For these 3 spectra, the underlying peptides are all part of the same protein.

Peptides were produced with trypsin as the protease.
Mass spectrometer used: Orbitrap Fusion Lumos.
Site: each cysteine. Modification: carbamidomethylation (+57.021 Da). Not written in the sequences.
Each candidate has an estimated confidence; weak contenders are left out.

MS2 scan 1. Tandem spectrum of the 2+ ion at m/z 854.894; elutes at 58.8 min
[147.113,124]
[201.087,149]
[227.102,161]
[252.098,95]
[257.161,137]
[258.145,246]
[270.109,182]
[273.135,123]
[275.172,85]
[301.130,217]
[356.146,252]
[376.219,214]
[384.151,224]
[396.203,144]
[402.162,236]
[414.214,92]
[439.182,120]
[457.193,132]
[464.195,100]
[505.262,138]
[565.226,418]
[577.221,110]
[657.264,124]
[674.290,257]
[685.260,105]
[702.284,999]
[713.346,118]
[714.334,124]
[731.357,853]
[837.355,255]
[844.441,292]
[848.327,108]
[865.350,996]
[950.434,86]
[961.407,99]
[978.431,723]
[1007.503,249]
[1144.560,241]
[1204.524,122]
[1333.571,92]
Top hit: (ac)-ASSNYHYLPEETQK [99%]
Peak labels:
y1 147.113
b2 201.087
internal-PE 227.102
y2-H2O 257.161
y2-NH3 258.145
b3-H2O 270.109
internal-YH-CO 273.135
y2 275.172
internal-YH 301.130
internal-PEE 356.146
y3 376.219
b4-H2O 384.151
b4 402.162
y7-NH3^2 414.214
internal-PEET 457.193
internal-YHY 464.195
y4 505.262
b5 565.226
a6 674.290
b6-NH3 685.260
b6 702.284
y6-H2O 713.346
y6-NH3 714.334
y6 731.357
a7 837.355
y7 844.441
b7-NH3 848.327
b7 865.350
a8 950.434
b8-NH3 961.407
b8 978.431
y8 1007.503
y9 1144.560
b10 1204.524
b11 1333.571

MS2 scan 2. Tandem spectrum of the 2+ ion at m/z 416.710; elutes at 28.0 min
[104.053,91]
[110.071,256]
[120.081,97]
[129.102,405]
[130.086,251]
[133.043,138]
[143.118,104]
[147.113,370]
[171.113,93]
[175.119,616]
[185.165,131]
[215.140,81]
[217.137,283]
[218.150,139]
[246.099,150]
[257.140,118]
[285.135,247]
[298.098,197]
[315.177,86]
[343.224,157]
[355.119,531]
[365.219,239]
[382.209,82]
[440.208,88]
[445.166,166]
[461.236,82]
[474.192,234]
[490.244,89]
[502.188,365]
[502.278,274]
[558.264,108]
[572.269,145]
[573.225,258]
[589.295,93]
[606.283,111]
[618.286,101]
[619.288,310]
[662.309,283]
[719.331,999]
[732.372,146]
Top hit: LGCHFAK [99%]
Peak labels:
imm(H) 110.071
imm(F) 120.081
y1-H2O 129.102
y1-NH3 130.086
imm(C(cam)) 133.043
a2 143.118
y1 147.113
b2 171.113
y2 218.150
internal-GCH 355.119
y3 365.219
internal-CHF 445.166
internal-GCHF 502.188
y4 502.278
y5 662.309
y6 719.331

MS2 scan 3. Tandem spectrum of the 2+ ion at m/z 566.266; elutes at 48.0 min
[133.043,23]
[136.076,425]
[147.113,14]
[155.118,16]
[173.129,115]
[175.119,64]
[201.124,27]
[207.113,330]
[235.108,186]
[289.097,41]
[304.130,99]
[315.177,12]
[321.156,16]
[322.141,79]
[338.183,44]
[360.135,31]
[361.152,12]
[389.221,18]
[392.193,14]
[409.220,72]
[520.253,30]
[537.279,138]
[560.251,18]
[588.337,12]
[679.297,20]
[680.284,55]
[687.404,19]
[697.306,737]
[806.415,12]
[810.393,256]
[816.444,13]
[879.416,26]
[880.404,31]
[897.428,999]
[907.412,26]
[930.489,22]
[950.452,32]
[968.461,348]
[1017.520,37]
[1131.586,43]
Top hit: YASICQAYR [99%]
Peak labels:
imm(C(cam)) 133.043
imm(Y) 136.076
y1 175.119
a2 207.113
b2 235.108
internal-CQ 289.097
b3-H2O 304.130
y2-NH3 321.156
b3 322.141
y2 338.183
internal-CQA 360.135
internal-SIC 361.152
y3-NH3 392.193
y3 409.220
y4-NH3 520.253
y4 537.279
y5-NH3 680.284
y5 697.306
y6 810.393
y7-H2O 879.416
y7-NH3 880.404
y7 897.428
y8-H2O 950.452
y8 968.461
Probable co-eluting peptide: ISNEVQEAIK, 2+, precursor 565.81. Ions: y1 147.113, b2 201.124, y5 588.337, y6 687.404, y7 816.444, y8 930.489, y9 1017.520

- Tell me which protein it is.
  Fructose-bisphosphate aldolase (g.28722, A0A1B6FL84, Cuerna arida).

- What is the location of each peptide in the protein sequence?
  ASSNYHYLPEETQK (2-15), LGCHFAK (142-148), YASICQAYR (175-183).

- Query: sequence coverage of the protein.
  8% of the sequence (30 out of 366 residues).